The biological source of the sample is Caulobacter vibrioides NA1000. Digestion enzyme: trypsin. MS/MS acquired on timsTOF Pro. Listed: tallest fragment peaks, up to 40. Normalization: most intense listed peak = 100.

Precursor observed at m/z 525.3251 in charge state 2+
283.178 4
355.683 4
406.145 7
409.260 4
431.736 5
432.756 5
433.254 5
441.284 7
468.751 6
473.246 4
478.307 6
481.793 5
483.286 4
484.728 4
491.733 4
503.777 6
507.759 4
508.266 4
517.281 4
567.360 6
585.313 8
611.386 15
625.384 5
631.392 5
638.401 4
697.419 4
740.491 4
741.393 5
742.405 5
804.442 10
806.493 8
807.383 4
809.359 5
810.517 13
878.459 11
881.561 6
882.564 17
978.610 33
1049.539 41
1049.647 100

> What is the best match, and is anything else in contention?
1) APAAKKPAAPK: 99%

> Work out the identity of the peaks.
1049.647 = parent; 978.610 = y10; 611.386 = y6; 810.517 = y8; 806.493 = b9; 441.284 = y9++; 881.561 = y9; 567.360 = b6; 483.286 = y5